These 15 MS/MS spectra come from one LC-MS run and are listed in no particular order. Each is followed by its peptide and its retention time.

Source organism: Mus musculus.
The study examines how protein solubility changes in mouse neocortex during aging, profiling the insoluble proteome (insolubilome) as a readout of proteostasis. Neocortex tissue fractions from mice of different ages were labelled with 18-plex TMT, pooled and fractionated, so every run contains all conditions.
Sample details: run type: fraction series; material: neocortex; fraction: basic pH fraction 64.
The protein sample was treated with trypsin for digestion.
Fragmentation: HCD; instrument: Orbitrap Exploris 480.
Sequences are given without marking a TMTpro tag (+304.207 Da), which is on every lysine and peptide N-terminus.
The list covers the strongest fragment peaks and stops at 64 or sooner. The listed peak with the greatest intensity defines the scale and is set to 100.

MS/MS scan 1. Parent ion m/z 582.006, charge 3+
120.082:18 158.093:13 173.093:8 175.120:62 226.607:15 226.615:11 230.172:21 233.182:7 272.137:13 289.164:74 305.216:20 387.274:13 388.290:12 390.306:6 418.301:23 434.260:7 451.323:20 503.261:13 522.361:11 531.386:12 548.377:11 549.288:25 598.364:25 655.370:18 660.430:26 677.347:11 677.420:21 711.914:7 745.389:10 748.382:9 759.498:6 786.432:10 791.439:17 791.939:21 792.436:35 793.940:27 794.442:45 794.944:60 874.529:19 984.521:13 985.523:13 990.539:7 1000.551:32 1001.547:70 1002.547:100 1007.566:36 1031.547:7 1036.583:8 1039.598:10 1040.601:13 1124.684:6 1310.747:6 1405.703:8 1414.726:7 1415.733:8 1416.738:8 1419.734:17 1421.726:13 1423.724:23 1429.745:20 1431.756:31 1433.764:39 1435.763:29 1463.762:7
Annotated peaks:
immonium F 120.082
y1-NH3 158.093
y1 175.120
intact tag 305.216
b1 434.260
b2 549.288
y8²⁺ 598.364
b7²⁺ 655.370
b4 677.347
b8²⁺ 711.914
b5 748.382
y7 1124.684
y9 1310.747
First choice: EDAGAEKIFR - 99%
Eluted at 61.4 min

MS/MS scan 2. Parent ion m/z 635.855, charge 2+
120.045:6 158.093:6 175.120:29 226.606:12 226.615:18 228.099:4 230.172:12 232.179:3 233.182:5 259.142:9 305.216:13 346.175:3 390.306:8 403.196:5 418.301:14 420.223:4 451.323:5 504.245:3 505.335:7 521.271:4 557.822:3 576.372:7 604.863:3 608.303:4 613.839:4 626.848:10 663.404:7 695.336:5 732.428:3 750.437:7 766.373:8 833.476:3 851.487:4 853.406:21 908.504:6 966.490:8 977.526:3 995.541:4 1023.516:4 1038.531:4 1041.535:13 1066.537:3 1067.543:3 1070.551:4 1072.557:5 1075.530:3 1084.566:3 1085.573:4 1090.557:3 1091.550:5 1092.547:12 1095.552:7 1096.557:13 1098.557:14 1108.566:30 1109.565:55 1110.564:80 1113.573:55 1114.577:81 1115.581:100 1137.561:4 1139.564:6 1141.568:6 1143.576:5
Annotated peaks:
y1-NH3 158.093
y1 175.120
y2-NH3 259.142
intact tag 305.216
y3-NH3 346.175
a1 390.306
y4-NH3 403.196
b1 418.301
y4 420.223
y5-NH3 504.245
b2 505.335
y5 521.271
b3 576.372
y6 608.303
prec-H2O²⁺ 626.848
b4 663.404
y7 695.336
b5-H2O 732.428
b5 750.437
y8 766.373
b6-H2O 833.476
b6 851.487
y9 853.406
b7 908.504
b8-H2O 977.526
b8 995.541
First choice: LSASSTGSTR - 99%
Eluted at 18.6 min

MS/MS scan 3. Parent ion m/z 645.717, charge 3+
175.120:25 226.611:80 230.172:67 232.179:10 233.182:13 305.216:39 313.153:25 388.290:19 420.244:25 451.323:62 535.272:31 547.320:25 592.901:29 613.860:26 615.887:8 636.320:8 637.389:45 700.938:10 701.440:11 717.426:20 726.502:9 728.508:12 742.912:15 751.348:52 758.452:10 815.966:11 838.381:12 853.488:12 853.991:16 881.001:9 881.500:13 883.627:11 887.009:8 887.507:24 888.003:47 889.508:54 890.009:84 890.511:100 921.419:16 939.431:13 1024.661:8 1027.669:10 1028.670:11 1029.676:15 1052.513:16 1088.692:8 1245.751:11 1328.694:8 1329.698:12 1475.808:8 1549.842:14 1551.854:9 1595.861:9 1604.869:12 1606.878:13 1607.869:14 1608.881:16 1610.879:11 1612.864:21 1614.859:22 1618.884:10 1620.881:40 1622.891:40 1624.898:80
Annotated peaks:
intact tag 305.216
b1 420.244
y1 451.323
b2 535.272
y5²⁺ 592.901
b3 636.320
y7²⁺ 700.938
y7²⁺ 13C 701.440
b8²⁺ 742.912
b4 751.348
y8²⁺ 758.452
b5 838.381
y2 883.627
b6-H2O 921.419
b6 939.431
b7 1052.513
First choice: DDTDSTLKK - 99%
Eluted at 46.7 min

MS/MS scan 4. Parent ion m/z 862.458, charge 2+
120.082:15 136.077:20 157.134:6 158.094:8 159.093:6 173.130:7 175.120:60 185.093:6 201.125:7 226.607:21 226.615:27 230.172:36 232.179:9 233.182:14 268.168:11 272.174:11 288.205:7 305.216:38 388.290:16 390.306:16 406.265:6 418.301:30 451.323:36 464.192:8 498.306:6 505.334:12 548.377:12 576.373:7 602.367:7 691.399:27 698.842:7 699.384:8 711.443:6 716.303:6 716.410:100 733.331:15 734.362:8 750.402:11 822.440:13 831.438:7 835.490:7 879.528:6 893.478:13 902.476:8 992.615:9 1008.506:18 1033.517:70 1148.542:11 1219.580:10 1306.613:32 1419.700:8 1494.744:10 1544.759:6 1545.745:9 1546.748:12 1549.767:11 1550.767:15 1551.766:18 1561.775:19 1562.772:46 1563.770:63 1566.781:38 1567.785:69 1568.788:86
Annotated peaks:
y1-NH3 158.094
y1 175.120
y2 288.205
intact tag 305.216
a1 390.306
b1 418.301
y4-NH3 498.306
b2 505.334
a3 548.377
b3 576.373
y5 602.367
b4 691.399
y6-NH3 699.384
y6 716.410
b5 822.440
y7 831.438
b6 893.478
y8 902.476
b7 1008.506
y9 1033.517
y10 1148.542
y11 1219.580
y12 1306.613
First choice: LSADMADNSNLIR - 99%
Eluted at 89.0 min

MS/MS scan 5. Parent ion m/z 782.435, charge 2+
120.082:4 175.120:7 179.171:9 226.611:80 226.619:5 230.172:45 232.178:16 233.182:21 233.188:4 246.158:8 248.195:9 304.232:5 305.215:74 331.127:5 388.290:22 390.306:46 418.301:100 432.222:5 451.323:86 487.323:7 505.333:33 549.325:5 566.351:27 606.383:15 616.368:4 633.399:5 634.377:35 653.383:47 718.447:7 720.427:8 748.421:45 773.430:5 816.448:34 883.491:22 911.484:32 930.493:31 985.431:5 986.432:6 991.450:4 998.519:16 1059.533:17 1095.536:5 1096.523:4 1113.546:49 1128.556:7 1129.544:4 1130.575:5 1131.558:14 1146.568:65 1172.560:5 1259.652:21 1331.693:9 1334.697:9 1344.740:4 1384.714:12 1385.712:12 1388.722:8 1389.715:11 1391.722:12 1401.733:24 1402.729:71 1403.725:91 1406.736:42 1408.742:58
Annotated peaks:
intact tag 305.215
internal SEN 331.127
a1 390.306
b1 418.301
y1 451.323
b2-H2O 487.323
b2 505.333
y2-NH3 549.325
y2 566.351
a3 606.383
b3-H2O 616.368
b3 634.377
y3 653.383
a4 720.427
b4 748.421
prec-H2O²⁺ 773.430
y4 816.448
a5 883.491
b5 911.484
y5 930.493
b6 998.519
y6 1059.533
b7-H2O 1095.536
b7-NH3 1096.523
b7 1113.546
y7-H2O 1128.556
y7-NH3 1129.544
y7 1146.568
First choice: ISENYSDK - 99%
Eluted at 54.1 min

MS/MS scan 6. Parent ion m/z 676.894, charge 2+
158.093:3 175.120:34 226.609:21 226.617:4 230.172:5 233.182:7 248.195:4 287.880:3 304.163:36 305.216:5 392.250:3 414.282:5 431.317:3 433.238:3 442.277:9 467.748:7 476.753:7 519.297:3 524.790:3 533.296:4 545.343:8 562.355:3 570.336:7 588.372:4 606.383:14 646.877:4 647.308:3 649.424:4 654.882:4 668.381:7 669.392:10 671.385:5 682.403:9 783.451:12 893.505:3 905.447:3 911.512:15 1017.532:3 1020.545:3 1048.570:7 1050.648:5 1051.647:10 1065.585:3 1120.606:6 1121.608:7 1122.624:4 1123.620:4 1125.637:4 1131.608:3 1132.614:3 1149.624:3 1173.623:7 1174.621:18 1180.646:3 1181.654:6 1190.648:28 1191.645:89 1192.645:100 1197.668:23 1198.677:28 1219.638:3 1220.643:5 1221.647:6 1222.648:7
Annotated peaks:
y1-NH3 158.093
y1 175.120
intact tag 305.216
a1 414.282
b5²⁺ 433.238
b1 442.277
b6-H2O²⁺ 467.748
b6²⁺ 476.753
b7²⁺ 533.296
y5 545.343
b2 570.336
prec-NH3²⁺ 668.381
b3 671.385
y6 682.403
y7 783.451
y8-H2O 893.505
y8 911.512
b7 1065.585
First choice: HQTHGSLLR - 99%
Eluted at 11.2 min

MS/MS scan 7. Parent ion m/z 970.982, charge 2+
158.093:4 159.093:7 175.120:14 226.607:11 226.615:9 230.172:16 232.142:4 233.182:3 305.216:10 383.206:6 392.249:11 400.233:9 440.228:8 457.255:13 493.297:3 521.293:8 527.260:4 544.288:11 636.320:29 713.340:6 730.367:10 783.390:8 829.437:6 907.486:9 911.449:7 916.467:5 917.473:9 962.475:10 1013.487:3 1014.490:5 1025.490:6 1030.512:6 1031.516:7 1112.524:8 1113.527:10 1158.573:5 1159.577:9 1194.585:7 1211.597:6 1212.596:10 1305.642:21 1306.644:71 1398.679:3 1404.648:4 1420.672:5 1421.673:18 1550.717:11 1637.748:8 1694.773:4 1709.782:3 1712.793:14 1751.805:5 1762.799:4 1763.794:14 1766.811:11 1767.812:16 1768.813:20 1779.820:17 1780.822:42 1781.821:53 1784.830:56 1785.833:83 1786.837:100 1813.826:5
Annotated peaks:
y1-NH3 158.093
immonium W 159.093
y1 175.120
y2 232.142
intact tag 305.216
y4-NH3 383.206
b1 392.249
y4 400.233
y5-NH3 440.228
y5 457.255
a2 493.297
b2 521.293
y6-NH3 527.260
y6 544.288
b3 636.320
y7-NH3 713.340
y7 730.367
b4 783.390
y8 829.437
b5 911.449
y9 916.467
prec-NH3²⁺ 962.475
y10-NH3 1013.487
b6 1025.490
y10 1030.512
y10 13C 1031.516
b7 1112.524
b7 13C 1113.527
y11 1158.573
b8 1211.597
y12 1305.642
y13 1420.672
First choice: SEDFQNSVWSGPAGR - 99%
Eluted at 84.1 min

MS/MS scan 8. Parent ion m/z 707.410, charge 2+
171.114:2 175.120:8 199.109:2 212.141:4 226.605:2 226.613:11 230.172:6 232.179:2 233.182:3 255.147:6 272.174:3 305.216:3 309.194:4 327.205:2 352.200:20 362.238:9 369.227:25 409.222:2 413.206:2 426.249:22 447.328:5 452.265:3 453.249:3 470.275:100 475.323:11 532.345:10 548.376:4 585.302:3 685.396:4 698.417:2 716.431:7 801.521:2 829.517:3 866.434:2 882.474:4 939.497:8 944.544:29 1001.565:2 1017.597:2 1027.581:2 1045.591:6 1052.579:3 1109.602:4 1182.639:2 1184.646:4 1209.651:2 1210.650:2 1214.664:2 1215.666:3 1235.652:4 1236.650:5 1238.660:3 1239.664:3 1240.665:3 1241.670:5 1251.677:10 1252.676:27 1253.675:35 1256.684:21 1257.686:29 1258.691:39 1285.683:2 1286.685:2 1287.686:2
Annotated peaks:
internal LG 171.114
y1 175.120
internal TP 199.109
y2-NH3 255.147
y2 272.174
intact tag 305.216
y3-NH3 352.200
b1 362.238
y3 369.227
internal PSID 413.206
a2 447.328
y4-H2O 452.265
y4-NH3 453.249
y4 470.275
b2 475.323
b3 532.345
y5 585.302
b5-H2O 698.417
b5 716.431
a6 801.521
b6 829.517
y8 882.474
y9 939.497
b7 944.544
a8 1017.597
b8-H2O 1027.581
b8 1045.591
y10 1052.579
First choice: GLGPSIDTPPR - 99%
Eluted at 62.9 min

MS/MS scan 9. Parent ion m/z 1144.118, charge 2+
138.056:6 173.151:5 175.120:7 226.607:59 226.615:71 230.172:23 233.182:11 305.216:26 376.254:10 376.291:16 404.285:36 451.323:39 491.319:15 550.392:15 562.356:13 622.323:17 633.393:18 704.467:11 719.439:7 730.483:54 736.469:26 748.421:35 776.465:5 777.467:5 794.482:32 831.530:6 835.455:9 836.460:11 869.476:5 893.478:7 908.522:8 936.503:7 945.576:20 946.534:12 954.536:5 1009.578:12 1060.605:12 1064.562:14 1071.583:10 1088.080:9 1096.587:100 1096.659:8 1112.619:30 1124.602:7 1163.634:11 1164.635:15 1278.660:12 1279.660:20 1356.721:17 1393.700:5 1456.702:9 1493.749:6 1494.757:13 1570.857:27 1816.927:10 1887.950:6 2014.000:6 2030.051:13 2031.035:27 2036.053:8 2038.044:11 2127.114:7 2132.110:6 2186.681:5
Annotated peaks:
intact tag 305.216
a1 376.291
b1 404.285
y1 451.323
b2 491.319
y2 550.392
b3 562.356
b4 633.393
y4-CH4SO 730.483
b5 748.421
y4 794.482
y5-CH4SO 831.530
b6 835.455
b7 936.503
y7-CH4SO 945.576
y7 1009.578
y8-CH4SO 1060.605
b8 1064.562
y8 1124.602
b9 1163.634
b9 13C 1164.635
b10 1278.660
b13 1493.749
First choice: VSAADSTQVDGGTPM(+15.99)VK - 99%
Eluted at 75.9 min

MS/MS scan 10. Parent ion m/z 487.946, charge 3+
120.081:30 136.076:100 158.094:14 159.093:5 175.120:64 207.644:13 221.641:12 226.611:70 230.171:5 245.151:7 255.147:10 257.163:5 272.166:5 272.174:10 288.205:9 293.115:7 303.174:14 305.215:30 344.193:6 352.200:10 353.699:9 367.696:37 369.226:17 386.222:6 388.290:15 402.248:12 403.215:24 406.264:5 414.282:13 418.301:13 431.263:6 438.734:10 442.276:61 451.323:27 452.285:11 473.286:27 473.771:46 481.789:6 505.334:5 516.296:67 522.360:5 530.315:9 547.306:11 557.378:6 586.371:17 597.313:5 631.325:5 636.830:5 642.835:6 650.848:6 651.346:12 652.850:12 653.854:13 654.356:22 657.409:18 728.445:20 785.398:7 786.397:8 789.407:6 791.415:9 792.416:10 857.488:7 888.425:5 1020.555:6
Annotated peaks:
immonium Y 136.076
y1-NH3 158.094
y1 175.120
b1²⁺ 221.641
y2-NH3 257.163
internal YE 293.115
b2²⁺ 303.174
intact tag 305.215
b3²⁺ 367.696
y4 402.248
b4²⁺ 403.215
a1 414.282
b5²⁺ 438.734
b1 442.276
y5 473.286
y6 586.371
y7 657.409
y8 728.445
y9 857.488
y10 1020.555
First choice: HYEAALAAGVR - 99%
Eluted at 47.1 min

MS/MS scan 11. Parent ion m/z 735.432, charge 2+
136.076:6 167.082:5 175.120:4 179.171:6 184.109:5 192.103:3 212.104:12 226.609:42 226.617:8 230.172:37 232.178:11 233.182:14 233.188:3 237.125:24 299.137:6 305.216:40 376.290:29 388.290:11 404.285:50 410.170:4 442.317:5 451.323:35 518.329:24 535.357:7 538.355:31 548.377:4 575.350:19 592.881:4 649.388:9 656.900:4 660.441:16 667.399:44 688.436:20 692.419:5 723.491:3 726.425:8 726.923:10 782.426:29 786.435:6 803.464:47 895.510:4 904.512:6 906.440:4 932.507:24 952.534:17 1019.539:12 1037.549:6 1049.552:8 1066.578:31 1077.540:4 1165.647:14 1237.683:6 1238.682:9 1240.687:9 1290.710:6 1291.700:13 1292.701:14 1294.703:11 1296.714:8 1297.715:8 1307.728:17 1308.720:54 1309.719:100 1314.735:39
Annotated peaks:
intact tag 305.216
a1 376.290
b1 404.285
y1 451.323
b2 518.329
y2 538.355
b3 575.350
y3-H2O 649.388
a4 660.441
y3 667.399
b4 688.436
prec-H2O²⁺ 726.425
prec-NH3²⁺ 726.923
y4 782.426
b5-NH3 786.435
b5 803.464
y5 895.510
a6 904.512
b6 932.507
y6 952.534
b7 1019.539
y7-NH3 1049.552
y7 1066.578
First choice: VNGLDESK - 99%
Eluted at 55.3 min

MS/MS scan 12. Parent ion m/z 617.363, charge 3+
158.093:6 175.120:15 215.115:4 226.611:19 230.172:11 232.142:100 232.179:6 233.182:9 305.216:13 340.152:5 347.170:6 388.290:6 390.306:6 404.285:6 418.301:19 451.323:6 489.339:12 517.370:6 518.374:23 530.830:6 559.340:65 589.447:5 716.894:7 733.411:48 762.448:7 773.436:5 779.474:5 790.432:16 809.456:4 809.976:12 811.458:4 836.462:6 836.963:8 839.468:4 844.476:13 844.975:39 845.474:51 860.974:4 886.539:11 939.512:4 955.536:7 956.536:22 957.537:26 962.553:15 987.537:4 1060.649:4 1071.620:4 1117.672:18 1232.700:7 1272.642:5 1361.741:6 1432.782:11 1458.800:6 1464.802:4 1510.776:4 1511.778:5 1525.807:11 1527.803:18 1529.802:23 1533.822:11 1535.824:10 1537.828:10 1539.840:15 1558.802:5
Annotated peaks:
y1-NH3 158.093
y1 175.120
y2-NH3 215.115
y2 232.142
intact tag 305.216
y3 347.170
a1 390.306
b1 418.301
b2 489.339
y7²⁺ 530.830
y8²⁺ 559.340
y11²⁺ 716.894
b4 733.411
y4-NH3 762.448
y4 779.474
b5 790.432
b10²⁺ 809.976
internal PAIKDG 886.539
y7 1060.649
y8 1117.672
y9 1232.700
y10 1361.741
y11 1432.782
First choice: LAEDGPAIKDGR - 99%
Eluted at 56.5 min

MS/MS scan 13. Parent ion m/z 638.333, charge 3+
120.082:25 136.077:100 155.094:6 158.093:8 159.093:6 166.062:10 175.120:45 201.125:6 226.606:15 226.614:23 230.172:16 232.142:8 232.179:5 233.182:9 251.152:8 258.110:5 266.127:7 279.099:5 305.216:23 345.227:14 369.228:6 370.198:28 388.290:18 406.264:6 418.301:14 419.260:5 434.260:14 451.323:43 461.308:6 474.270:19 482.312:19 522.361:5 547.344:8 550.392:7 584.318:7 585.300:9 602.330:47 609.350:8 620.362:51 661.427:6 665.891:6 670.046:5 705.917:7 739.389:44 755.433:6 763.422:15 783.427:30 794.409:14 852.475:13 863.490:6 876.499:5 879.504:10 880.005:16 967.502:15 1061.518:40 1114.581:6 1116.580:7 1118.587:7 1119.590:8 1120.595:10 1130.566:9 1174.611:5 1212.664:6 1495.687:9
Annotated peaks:
immonium Y 136.077
y1-NH3 158.093
y1 175.120
y2 232.142
internal IH 251.152
internal QE 258.110
internal HQ 266.127
internal DY 279.099
intact tag 305.216
y3 345.227
y6²⁺ 370.198
b1 418.301
y4 474.270
y5-H2O 584.318
y5-NH3 585.300
y5 602.330
b3 620.362
y6 739.389
a4 755.433
b4 783.427
y7 852.475
y8 967.502
b6 1061.518
y9 1130.566
b7 1174.611
y12 1495.687
First choice: LSDYYDIHQEIGR - 99%
Eluted at 87.4 min

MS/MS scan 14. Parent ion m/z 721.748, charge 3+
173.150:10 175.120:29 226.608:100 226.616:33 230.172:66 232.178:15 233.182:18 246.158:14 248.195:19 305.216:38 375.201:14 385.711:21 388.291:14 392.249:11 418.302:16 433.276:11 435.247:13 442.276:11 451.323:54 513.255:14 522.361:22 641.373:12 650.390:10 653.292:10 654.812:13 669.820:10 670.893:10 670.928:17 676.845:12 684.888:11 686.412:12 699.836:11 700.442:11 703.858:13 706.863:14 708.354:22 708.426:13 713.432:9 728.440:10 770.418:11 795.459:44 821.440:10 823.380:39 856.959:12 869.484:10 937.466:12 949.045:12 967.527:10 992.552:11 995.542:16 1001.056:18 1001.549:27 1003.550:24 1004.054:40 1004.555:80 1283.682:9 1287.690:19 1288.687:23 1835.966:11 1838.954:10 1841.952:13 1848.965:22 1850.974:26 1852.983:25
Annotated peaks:
intact tag 305.216
b1 392.249
y1 451.323
y2 522.361
y7²⁺ 670.928
b7²⁺ 684.888
b4 708.354
y4 708.426
y8²⁺ 728.440
y5 795.459
b10²⁺ 821.440
b5 823.380
b11²⁺ 856.959
First choice: SSNDDLKSGEAK - 99%
Eluted at 42.0 min

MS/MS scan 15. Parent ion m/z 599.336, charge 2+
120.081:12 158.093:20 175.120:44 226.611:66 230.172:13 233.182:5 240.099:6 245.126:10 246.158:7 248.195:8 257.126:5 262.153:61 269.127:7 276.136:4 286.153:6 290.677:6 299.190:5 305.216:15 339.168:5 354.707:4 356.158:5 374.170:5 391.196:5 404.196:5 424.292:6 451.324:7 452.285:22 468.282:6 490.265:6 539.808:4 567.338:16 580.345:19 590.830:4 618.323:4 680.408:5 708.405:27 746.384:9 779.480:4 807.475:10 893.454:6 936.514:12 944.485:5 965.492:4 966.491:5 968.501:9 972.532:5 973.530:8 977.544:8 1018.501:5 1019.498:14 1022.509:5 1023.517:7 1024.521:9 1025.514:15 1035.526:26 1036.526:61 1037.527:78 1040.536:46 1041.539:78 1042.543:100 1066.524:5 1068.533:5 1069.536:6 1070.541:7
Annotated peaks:
immonium F 120.081
y1-NH3 158.093
y1 175.120
y2-NH3 245.126
y2 262.153
intact tag 305.216
y3-NH3 374.170
y3 391.196
a1 424.292
b1 452.285
y4 490.265
b2 580.345
y5 618.323
a3 680.408
b3 708.405
y6 746.384
a4 779.480
b4 807.475
b5 936.514
First choice: FQQVESR - 99%
Eluted at 33.9 min